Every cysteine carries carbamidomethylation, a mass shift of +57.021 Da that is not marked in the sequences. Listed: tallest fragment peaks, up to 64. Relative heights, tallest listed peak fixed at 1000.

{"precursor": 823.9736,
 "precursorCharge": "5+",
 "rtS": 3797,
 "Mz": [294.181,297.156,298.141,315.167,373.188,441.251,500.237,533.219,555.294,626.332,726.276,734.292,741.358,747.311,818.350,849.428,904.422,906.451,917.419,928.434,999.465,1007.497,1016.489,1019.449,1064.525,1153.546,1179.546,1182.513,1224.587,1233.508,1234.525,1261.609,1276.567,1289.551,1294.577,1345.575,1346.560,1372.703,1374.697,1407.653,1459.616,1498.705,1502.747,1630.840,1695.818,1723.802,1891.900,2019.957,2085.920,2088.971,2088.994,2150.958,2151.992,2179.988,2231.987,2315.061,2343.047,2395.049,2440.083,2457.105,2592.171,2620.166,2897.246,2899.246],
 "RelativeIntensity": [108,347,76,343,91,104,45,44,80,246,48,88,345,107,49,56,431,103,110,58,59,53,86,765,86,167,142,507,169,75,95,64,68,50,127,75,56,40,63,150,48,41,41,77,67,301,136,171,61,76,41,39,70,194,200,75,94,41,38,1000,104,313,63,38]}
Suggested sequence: NSIPQFCVDAVVHAPHGAHPAQCYNYYDYDANFFK - 90%
Molecular formula: C187H255N49O54S2
Monoisotopic mass: 4114.8155 Da
Precursor error: +3.9 ppm
Share of listed intensity explained: 45%
Bond coverage: 12 of 34
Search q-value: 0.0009
From protein: CoA transferase subunit A (FUT82_03415, A0AAE6M768)
Protein positions: 229-263
Order not shown by the fragments: N1-I3, P4-A14, P15-Y24, F34-K35
Peak labels: 294.181 = y2+ | 297.156 = b3-H2O+ | 298.141 = b3-NH3+ | 315.167 = b3+ | 373.188 = int PQF | 441.251 = y3+ | 500.237 = int PHGAH | 533.219 = int PQFC | 555.294 = y4+ | 626.332 = y5+ | 734.292 = int PAQCYN | 741.358 = y6+ | 747.311 = int PQFCVD | 904.422 = y7+ | 928.434 = b8-H2O+ | 1019.449 = y8+ | 1182.513 = y9+ | 1289.551 = y21++ | 1345.575 = y10+ | 1459.616 = y11+ | 2019.957 = b19-H2O+

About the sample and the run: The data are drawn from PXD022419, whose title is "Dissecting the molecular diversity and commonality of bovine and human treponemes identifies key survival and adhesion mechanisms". Recorded for this sample: organism: Treponema phagedenis; material: cell pellet. Digested with trypsin. Run on Q Exactive.